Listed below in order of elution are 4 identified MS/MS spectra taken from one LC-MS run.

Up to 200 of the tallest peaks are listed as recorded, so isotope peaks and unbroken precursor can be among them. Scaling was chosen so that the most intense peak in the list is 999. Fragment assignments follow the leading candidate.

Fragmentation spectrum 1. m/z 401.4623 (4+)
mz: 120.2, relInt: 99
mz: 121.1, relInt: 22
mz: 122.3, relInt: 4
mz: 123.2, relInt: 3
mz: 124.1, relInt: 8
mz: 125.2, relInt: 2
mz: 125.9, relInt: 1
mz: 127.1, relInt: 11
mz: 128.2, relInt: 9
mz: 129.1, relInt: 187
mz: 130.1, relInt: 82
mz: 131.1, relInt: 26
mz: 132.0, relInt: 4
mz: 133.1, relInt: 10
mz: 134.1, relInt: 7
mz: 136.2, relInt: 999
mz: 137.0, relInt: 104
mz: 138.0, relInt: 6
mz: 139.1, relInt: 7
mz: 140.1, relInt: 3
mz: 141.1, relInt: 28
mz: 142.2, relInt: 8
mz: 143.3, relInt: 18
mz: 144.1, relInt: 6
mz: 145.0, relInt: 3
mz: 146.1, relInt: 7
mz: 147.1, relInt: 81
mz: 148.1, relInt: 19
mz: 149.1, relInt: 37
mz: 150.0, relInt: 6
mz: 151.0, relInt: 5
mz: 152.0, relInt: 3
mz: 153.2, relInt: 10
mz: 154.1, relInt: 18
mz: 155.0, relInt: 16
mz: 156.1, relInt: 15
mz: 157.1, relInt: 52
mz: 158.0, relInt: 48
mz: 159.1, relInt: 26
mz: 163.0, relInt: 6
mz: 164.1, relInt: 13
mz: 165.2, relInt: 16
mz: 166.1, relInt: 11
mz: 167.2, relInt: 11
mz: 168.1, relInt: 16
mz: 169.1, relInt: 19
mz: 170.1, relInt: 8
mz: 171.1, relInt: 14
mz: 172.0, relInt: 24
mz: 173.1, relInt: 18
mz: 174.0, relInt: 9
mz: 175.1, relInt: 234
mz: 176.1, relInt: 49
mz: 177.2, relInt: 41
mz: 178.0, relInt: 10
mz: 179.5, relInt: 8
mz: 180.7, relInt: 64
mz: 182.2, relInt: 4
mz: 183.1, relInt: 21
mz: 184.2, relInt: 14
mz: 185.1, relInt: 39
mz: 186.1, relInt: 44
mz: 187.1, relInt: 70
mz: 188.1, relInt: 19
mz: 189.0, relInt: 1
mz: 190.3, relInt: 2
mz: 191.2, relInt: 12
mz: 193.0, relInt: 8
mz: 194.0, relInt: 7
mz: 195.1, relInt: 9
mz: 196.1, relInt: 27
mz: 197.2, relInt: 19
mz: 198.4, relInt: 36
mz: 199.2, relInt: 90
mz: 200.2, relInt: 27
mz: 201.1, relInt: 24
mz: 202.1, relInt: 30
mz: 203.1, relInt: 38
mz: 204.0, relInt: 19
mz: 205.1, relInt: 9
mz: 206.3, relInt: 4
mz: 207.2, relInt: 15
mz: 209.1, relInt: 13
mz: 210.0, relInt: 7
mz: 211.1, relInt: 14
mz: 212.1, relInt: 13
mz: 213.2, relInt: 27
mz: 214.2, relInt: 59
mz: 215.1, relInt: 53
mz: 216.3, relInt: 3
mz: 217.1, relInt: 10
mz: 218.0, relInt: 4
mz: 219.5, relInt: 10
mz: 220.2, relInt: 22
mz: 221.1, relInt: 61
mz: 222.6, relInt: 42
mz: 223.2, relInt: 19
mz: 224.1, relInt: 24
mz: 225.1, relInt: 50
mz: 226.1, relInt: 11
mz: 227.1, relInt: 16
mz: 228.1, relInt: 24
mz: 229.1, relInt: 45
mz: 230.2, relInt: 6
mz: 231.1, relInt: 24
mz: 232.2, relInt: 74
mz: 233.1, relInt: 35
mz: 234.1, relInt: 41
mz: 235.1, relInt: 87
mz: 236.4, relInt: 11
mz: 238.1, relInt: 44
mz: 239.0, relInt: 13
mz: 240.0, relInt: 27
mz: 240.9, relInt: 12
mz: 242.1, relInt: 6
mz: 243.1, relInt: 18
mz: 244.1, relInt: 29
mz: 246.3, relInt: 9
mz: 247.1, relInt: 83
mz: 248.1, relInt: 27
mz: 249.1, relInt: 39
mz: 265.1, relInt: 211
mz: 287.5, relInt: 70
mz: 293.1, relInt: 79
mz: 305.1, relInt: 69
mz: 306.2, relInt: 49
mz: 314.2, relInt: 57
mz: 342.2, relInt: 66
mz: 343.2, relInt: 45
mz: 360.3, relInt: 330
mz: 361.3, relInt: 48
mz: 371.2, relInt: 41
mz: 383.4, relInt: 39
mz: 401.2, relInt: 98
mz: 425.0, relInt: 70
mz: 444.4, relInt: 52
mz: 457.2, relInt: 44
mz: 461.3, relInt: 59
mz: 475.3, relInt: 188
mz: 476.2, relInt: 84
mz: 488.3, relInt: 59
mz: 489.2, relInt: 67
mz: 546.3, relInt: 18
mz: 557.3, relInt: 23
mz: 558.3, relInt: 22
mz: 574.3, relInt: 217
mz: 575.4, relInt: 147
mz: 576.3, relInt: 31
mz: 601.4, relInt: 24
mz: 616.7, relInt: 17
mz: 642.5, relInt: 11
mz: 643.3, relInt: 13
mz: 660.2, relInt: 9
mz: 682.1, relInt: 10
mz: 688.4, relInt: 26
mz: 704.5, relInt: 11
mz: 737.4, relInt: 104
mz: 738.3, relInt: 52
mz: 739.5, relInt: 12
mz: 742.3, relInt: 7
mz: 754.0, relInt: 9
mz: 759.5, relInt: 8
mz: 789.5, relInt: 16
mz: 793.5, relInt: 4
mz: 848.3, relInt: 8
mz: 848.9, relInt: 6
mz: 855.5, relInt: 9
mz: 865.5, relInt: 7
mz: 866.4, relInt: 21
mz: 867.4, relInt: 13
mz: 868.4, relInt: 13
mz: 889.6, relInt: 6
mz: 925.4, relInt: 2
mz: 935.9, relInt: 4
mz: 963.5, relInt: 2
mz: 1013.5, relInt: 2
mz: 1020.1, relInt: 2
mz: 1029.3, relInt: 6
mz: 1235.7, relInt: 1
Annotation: y1 (175.1) | y3 (360.3) | y4 (475.3) | y1-H2O (157.1) | b2-H2O (224.1) | y5 or b6 (574.3) | y6 or b7 (737.4) | F immonium (120.2) | Y immonium (136.2) | y3 M+1 (361.3)
Call: LKGAGFYEYVDGKR
Conf.: 99%
Alternatives: none close
Molecular formula: C74H111N19O21; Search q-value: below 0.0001; Precursor neutral mass: 1601.820 Da

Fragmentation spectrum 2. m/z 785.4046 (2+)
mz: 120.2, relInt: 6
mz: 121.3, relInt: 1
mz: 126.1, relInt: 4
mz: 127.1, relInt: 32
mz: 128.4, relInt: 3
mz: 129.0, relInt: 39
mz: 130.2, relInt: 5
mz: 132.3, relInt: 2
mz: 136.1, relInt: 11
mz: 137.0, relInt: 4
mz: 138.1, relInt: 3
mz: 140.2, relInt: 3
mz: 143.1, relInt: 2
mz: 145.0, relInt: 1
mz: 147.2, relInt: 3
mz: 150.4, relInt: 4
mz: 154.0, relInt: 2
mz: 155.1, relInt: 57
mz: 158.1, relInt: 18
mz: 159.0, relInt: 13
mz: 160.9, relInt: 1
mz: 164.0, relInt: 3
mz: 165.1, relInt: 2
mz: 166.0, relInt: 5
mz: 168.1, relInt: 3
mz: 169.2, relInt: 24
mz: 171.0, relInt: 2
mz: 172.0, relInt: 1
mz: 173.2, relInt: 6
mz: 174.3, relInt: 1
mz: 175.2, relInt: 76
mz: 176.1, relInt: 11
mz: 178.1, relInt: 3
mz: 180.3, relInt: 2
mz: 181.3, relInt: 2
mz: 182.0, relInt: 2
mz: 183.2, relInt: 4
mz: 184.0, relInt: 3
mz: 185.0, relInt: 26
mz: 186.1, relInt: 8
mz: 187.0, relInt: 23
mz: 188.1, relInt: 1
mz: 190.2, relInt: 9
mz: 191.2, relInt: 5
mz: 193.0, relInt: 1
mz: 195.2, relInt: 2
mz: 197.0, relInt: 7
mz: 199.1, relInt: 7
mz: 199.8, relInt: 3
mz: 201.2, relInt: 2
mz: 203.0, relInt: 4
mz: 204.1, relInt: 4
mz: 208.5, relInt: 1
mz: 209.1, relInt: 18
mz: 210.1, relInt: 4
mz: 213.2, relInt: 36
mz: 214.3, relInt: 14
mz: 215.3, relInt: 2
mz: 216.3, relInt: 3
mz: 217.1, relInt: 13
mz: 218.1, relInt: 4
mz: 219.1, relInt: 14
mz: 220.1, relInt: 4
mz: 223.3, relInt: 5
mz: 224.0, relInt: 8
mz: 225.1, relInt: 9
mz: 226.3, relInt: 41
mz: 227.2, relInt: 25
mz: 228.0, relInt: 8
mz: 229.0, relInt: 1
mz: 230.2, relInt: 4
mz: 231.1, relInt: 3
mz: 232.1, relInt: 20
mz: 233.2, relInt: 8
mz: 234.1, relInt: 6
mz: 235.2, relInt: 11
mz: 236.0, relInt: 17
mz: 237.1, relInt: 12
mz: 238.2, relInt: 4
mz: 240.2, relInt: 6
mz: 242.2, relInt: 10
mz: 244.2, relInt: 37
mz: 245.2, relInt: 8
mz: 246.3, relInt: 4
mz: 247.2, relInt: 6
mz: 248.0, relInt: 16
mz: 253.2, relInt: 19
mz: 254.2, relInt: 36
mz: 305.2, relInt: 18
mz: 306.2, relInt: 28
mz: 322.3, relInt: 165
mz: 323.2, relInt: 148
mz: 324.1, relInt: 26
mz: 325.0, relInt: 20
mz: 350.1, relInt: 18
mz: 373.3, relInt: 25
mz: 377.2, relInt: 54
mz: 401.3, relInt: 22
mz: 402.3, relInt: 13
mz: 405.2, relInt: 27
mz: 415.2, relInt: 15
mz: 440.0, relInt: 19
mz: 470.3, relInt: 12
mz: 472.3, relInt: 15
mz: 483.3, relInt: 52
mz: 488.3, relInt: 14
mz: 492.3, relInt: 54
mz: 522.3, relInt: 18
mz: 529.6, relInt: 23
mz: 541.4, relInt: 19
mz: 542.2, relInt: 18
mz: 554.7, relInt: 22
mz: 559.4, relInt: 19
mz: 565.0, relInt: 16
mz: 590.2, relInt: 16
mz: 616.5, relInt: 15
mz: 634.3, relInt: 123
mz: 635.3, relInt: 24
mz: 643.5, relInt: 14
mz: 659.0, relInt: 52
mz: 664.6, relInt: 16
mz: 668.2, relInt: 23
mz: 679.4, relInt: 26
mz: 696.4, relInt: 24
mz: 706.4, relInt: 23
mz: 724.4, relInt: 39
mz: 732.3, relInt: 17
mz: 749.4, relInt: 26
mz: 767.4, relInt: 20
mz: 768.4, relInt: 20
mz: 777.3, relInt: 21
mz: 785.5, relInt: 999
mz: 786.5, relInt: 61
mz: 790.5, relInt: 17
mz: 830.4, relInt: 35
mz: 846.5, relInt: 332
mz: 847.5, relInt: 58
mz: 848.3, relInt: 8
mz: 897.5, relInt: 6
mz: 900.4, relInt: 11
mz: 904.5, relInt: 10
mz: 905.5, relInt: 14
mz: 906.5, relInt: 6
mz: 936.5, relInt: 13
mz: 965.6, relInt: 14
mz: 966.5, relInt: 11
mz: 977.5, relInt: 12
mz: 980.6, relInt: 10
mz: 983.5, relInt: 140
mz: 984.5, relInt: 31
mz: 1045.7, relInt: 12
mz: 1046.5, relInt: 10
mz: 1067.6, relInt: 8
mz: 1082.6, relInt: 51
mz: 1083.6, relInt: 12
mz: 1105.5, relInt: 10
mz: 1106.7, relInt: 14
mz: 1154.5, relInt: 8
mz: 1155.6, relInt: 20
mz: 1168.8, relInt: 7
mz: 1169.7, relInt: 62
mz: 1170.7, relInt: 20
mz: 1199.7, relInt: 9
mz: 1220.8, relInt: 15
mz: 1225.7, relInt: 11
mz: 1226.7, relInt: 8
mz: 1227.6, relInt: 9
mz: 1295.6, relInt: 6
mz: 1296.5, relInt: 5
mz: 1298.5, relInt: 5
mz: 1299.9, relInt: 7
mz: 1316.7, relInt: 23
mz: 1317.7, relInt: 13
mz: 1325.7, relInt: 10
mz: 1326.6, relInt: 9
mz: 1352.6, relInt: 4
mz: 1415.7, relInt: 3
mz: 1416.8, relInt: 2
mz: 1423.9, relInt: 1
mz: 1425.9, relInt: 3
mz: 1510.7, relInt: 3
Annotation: y1 (175.2) | y6 (634.3) | y7 (749.4) | y8 (846.5) | y9 (983.5) | y9²⁺ (492.3) | y10 (1082.6) | y11 (1169.7) | y12 (1316.7) | y12²⁺ (659.0) | b2 (155.1) | b3 (254.2) | b4 (401.3) | b5 (488.3) | b7 (724.4) | b9 (936.5) | y1-NH3 (158.1) | y9-H2O (965.6) | y9-H2O²⁺ (483.3) | b5-H2O (470.3) | b7-H2O (706.4) | a2 (127.1) | a3 (226.3) | a4 (373.3) | a6 (559.4) | a7 (696.4) | y6 M+1 (635.3) | y8 M+1 (847.5) | y9 M+1 (984.5) | y10 M+1 (1083.6) | y11 M+1 (1170.7) | y12 M+1 (1317.7)
Call: GPVFSVHPDTGTVTR
Conf.: 99%
Alternatives: none close
Molecular formula: C69H108N20O22; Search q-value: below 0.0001; Precursor neutral mass: 1568.795 Da

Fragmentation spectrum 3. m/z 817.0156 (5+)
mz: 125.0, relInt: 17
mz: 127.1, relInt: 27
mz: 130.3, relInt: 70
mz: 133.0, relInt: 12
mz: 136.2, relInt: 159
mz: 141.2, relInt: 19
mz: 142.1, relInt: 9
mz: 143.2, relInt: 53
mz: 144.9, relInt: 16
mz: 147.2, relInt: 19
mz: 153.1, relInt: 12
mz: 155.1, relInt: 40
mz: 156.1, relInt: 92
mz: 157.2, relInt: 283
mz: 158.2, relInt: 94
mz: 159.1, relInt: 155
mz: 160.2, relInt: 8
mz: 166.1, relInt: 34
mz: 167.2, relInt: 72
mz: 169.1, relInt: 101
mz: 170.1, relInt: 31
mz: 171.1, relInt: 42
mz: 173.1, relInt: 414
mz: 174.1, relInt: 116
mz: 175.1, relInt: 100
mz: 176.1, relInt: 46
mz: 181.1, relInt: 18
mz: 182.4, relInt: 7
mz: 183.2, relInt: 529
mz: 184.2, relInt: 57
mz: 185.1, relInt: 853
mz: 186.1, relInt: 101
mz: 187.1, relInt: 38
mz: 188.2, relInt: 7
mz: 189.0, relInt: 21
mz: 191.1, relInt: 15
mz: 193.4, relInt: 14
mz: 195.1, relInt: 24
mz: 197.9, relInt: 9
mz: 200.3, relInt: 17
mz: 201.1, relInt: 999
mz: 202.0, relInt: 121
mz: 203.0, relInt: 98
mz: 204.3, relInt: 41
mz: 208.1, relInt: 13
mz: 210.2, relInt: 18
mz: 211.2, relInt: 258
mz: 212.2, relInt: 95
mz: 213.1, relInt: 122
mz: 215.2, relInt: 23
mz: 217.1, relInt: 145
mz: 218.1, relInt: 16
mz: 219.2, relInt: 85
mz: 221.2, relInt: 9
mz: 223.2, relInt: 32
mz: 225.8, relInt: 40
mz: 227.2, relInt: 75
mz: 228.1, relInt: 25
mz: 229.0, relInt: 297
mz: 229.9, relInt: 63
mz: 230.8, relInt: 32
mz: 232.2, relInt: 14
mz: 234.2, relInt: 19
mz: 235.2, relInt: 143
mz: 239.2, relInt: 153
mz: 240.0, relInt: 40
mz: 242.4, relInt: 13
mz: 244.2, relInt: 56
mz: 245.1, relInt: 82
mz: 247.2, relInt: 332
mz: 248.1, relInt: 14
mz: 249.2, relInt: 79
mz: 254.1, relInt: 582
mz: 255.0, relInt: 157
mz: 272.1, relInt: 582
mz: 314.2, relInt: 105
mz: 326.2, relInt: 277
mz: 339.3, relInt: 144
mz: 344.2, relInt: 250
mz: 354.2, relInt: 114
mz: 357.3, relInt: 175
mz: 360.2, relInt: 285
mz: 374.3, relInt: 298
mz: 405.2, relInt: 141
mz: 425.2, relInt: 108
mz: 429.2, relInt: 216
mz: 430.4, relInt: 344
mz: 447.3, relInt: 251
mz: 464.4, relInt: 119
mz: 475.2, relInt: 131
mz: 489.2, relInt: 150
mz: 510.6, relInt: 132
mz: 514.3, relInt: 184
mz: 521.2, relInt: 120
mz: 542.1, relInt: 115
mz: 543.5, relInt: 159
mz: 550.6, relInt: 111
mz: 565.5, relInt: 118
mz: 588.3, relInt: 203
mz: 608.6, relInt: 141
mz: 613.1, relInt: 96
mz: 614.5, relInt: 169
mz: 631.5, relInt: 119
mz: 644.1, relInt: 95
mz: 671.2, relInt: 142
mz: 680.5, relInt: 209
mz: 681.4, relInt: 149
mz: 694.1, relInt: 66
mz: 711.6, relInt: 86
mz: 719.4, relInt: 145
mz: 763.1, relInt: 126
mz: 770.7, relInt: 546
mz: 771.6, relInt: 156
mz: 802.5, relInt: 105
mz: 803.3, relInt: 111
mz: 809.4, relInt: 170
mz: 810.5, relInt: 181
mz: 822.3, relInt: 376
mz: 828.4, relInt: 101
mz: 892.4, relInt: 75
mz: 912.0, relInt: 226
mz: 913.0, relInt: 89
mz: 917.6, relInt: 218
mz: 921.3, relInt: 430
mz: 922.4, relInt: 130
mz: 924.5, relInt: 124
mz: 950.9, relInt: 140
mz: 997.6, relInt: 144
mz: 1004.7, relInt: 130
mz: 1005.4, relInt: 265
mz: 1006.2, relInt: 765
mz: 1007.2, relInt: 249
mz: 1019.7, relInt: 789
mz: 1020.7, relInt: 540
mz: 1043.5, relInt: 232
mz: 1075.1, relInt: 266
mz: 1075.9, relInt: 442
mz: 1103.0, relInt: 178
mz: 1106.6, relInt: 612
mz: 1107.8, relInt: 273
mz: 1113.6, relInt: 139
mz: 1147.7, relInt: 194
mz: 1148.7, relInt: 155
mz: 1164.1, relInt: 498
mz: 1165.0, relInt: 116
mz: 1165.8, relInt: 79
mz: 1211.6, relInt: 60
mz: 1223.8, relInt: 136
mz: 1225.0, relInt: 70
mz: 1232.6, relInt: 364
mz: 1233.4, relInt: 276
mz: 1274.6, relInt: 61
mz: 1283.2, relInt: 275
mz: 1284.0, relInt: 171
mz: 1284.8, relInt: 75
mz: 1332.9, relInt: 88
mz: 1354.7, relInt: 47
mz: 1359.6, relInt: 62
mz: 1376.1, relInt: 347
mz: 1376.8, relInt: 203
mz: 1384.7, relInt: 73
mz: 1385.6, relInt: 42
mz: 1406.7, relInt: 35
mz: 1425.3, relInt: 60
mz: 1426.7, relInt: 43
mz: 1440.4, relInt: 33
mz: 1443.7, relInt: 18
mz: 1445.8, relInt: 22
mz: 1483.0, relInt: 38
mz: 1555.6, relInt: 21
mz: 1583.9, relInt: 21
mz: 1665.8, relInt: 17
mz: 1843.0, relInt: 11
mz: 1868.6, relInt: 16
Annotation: y4 (430.4) | y5 (543.5) | y6 (680.5) | y7 (809.4) | y7²⁺ (405.2) | y9 (1019.7) | y10 (1147.7) | y13 (1483.0) | y14²⁺ (770.7) | y16²⁺ (892.4) | y17²⁺ (921.3) | y19²⁺ (1006.2) | y19³⁺ (671.2) | y25²⁺ (1376.1) | y25³⁺ (917.6) | y26²⁺ (1425.3) | y29³⁺ (1075.1) | y30³⁺ (1113.6) | b2 (185.1) | b3 (272.1) | b6 (631.5) | b2-H2O (167.2) | b3-H2O (254.1) | a3 (244.2) | a2 or y1-H2O (157.2) | b11 or y23²⁺ (1232.6) | Y immonium (136.2) | W immonium (159.1) | y9 M+1 (1020.7) | y10 M+1 (1148.7)
Call: LASLMDIDPIYVWTHDSIGLGEDGPTHQPIEHLAALR
Conf.: 99%
Alternatives: none close
Molecular formula: C183H282N48O56S; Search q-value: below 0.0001; Precursor neutral mass: 4080.042 Da

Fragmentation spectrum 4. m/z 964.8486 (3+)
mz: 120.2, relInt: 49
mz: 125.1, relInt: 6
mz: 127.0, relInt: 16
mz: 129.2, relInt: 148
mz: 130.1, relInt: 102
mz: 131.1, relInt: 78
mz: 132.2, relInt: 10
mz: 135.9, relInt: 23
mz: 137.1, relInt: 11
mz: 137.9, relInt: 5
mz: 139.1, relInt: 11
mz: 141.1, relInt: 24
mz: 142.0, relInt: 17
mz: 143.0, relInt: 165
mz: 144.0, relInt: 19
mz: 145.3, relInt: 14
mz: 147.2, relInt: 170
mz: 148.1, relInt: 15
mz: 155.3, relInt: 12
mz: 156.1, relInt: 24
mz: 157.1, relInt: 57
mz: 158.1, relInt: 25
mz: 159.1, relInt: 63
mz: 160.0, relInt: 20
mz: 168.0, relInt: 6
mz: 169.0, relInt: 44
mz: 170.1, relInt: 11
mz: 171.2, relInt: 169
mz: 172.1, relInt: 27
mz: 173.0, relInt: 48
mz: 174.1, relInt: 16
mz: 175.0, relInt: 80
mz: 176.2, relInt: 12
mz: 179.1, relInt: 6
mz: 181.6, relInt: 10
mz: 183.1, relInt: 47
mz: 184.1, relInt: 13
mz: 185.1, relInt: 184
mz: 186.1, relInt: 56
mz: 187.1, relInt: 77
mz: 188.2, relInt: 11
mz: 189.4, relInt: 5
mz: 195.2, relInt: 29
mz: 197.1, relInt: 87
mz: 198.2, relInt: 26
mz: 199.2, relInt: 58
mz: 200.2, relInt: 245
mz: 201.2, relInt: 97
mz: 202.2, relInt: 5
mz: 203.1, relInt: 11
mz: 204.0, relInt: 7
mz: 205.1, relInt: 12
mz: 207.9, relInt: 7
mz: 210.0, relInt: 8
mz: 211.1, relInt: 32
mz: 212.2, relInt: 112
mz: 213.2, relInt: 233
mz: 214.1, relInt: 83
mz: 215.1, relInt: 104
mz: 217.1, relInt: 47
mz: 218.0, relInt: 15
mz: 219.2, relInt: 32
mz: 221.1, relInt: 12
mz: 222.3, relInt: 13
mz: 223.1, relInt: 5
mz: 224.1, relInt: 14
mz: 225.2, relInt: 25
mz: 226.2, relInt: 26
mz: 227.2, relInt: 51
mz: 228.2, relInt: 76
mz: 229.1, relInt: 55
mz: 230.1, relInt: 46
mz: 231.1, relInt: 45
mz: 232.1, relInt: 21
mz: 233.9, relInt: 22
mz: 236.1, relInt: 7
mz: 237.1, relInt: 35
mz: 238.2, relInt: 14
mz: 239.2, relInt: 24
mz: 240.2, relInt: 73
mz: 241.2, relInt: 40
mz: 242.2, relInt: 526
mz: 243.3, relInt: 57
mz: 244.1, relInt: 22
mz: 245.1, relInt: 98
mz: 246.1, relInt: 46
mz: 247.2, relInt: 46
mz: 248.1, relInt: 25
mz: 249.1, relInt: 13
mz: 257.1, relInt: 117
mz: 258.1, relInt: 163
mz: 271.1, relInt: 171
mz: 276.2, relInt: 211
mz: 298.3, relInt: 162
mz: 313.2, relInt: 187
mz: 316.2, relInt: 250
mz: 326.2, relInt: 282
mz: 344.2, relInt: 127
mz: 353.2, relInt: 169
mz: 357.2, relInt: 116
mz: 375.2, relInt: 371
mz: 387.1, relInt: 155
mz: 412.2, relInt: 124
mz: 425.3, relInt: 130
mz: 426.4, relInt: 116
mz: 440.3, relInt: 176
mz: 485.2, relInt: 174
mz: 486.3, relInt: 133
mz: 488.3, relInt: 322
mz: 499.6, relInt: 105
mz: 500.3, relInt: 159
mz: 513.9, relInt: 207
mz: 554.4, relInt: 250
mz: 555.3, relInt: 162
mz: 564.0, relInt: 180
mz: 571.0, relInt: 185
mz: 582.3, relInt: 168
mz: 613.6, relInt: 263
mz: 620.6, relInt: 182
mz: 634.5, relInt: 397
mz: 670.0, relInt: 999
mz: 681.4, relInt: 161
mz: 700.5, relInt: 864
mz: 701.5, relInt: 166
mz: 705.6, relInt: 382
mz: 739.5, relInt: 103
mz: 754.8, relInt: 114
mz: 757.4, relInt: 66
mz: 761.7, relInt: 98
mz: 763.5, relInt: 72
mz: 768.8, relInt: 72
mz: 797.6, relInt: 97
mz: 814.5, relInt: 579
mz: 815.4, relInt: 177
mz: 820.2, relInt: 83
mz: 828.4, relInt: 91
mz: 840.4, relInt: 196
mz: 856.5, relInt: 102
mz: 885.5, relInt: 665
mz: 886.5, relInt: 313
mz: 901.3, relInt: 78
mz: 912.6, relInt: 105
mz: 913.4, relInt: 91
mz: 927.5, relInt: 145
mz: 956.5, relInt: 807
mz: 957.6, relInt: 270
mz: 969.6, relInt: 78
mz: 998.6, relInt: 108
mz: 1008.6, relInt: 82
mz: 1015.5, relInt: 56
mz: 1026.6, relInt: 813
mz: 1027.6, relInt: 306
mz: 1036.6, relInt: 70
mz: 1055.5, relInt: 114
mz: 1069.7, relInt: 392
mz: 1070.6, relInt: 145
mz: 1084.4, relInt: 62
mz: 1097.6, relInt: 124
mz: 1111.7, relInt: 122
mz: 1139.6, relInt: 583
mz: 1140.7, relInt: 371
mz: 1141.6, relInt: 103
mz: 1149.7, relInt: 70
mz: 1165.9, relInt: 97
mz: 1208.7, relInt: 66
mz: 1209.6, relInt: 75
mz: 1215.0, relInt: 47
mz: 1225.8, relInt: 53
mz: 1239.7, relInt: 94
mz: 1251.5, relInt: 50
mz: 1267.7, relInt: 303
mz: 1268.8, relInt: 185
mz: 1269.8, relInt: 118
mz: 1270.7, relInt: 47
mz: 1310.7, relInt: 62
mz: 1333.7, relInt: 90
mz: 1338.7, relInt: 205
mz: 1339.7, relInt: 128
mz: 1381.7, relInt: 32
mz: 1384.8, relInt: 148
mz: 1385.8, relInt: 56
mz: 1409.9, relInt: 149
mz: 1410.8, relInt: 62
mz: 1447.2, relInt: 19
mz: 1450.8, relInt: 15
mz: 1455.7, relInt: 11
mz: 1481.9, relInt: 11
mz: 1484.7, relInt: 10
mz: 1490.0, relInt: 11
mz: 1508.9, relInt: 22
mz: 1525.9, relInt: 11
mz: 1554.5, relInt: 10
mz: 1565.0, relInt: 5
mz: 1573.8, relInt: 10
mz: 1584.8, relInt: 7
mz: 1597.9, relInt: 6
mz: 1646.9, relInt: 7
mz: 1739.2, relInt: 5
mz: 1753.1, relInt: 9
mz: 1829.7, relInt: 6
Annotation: y1 (147.2) | y2 (276.2) | y3 (375.2) | y4 (488.3) | y6 (700.5) | y7 (814.5) | y8 (885.5) | y9 (956.5) | y10 (1069.7) | y11 (1140.7) | y11²⁺ (571.0) | y13 (1384.8) | b2 (171.2) | b3 (242.2) | b8 (840.4) | b9 (927.5) | b10 (1026.6) | b10²⁺ (513.9) | b11 (1139.6) | b12 (1267.7) | b12²⁺ (634.5) | b13 (1338.7) | b13²⁺ (670.0) | b14 (1409.9) | b14²⁺ (705.6) | b15 (1508.9) | b18²⁺ (912.6) | y1-H2O (129.2) | y3-H2O (357.2) | b10-H2O (1008.6) | a10 (998.6) | a11 (1111.7) | a12 (1239.7) | a13 (1310.7) | y6 M+1 (701.5) | y7 M+1 (815.4) | y8 M+1 (886.5) | y9 M+1 (957.6) | b10 M+1 (1027.6) | y10 M+1 (1070.6) | y11 M+1 (1141.6) | b12 M+1 (1268.8) | b13 M+1 (1339.7) | y13 M+1 (1385.8) | b14 M+1 (1410.8)
Call: GLALVRDDSVIQAAVDEALAANPDIVEK
Conf.: 99%
Alternatives: none close
Molecular formula: C125H210N34O44; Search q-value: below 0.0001; Precursor neutral mass: 2891.524 Da

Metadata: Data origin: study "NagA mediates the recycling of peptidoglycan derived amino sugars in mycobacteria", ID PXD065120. The sample was sourced from Mycolicibacterium smegmatis. Conditions of this sample: material: whole cells; medium: Middlebrook 7H9; time: mid-exponential phase (OD600 0.8); genotype: wild type. Digest: trypsin. Instrument | Orbitrap Fusion. MS2 resolution: low (0.5 m/z tolerance).